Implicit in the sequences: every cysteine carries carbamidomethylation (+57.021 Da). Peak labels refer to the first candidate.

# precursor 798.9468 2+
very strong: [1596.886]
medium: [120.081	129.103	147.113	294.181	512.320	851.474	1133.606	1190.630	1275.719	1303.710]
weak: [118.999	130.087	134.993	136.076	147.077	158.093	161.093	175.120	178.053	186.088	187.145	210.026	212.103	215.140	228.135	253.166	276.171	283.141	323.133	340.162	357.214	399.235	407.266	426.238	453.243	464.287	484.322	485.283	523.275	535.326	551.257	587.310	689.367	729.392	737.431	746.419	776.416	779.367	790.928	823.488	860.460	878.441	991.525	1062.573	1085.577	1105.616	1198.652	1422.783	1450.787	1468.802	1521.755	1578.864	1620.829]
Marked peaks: 120.081 (imm(F)) | 129.103 (y1-H2O) | 130.087 (y1-NH3) | 147.113 (y1) | 158.093 (internal NA-CO) | 186.088 (internal NA) | 212.103 (internal NP) | 215.140 (a2) | 276.171 (y2-H2O) | 283.141 (internal PNA) | 294.181 (y2) | 340.162 (internal PQN) | 399.235 (b3) | 407.266 (y3) | 426.238 (b7++) | 453.243 (internal LPQN) | 464.287 (y4) | 484.322 (a4) | 512.320 (b4) | 523.275 (b9-NH3++) | 535.326 (y5) | 551.257 (internal PQNPN) | 587.310 (b11-NH3++) | 729.392 (y7-NH3) | 737.431 (b6) | 746.419 (y7) | 851.474 (b7) | 860.460 (y8) | 1062.573 (b9) | 1085.577 (y10) | 1105.616 (a10) | 1133.606 (b10) | 1190.630 (b11) | 1198.652 (y11) | 1275.719 (a12) | 1303.710 (b12) | 1422.783 (a13) | 1450.787 (b13) | 1596.886 (precursor)
Proposed peptides: {"[Acetyl]-SLRLPQNPNAGLFK": "99%"}
Chemical formula: C72H117N21O20
Calculated monoisotopic mass: 1595.8784 Da
Bonds covered: 9 of 13
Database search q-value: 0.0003
Protein match: T-complex protein 1 subunit theta (CCT8, P47079)
Position in protein: 2-15

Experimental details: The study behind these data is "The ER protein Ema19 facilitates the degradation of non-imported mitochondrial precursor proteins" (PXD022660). The study's record names Chlamydomonas reinhardtii and Saccharomyces cerevisiae. Yeast grown in full glucose medium, glass-bead lysis, GFP-Trap pull-down, on-bead trypsin digest, C18 stage tips; 30 cm C18 column, 90 min gradient, Q Exactive HF, data-dependent top15 HCD. Experimental condition: material: cell lysate; medium: full medium with 2% glucose; extract: GFP-Trap co-immunoprecipitation, on-bead tryptic digest. The protein sample was treated with trypsin for digestion. Spectra were acquired on Q Exactive HF. Peaks come from MaxQuant's processed lists, in which most multiply charged fragments are given as 1+.